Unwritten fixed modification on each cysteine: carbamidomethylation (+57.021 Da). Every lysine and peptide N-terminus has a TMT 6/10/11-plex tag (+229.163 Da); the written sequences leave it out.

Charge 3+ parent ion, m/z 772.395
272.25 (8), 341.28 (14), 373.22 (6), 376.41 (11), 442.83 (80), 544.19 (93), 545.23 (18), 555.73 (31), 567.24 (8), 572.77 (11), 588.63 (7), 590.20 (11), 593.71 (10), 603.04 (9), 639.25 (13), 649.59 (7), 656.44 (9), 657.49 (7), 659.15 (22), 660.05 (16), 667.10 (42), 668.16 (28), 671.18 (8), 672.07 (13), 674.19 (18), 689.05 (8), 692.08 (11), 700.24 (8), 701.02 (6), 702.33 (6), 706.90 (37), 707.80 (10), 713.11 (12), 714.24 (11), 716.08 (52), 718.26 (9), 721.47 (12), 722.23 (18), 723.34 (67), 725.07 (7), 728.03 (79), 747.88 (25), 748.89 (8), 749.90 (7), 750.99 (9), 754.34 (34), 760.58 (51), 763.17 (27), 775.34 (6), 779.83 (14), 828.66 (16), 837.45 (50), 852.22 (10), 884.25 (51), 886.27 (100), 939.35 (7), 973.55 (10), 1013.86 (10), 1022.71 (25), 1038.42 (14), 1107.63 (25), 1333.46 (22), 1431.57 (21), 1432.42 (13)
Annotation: 886.27: b14^2; 544.19: y3; 442.83: y6^2; 723.34: y11-H2O^2; 716.08: b11^2 or b12-H3PO4^2; 884.25: y6; 837.45: b14-H3PO4^2; 667.10: b11-H3PO4^2; 555.73: y8^2; 659.15: y4; 1333.46: b11-H3PO4; 1431.57: b11; 545.23: y3 iso1; 828.66: b13^2; 1038.42: b8; 779.83: b13-H3PO4^2; 639.25: y9^2; 1432.42: b11 iso1; 590.20: y9-H3PO4^2; 852.22: b6; 603.04: b9^2 or b10-H3PO4^2; 689.05: y10^2; 567.24: b3; 939.35: b7; 775.34: y13-H3PO4^2
Best match: HLSTPSSVS(ph)PEPQDPAK
Conf.: 99%
Modifications: phosphorylation on S9 | Elemental formula: C92[13C]8H162N23[15N]2O35P | Theoretical neutral mass: 2314.1612 Da | Share of listed intensity explained: 55% | Bond coverage: 8 of 16 | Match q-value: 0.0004 | Protein match: Rho guanine nucleotide exchange factor 12 (Arhgef12, Q8R4H2) | Protein positions: 629-645 | Species: Mus musculus | Measured neutral mass: 2314.163 Da | Stretches of unproven order: H1-S3, T4-S6, P10-E11, P12-Q13, P15-K17

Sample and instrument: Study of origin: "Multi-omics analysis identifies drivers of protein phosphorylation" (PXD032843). Sample: Mus musculus. Conditions of this sample: strain: Collaborative Cross strains (mixed in multiplex); material: liver; treatment: fasted 6 hours; extract: Fe-NTA phosphopeptide enrichment; multiplexed samples: male and female mice of 58 Collaborative Cross strains plus pooled reference. The proteins had been digested by trypsin. Precursor fragmentation: CID. Fragment masses are of low resolution, good to about 0.5 m/z.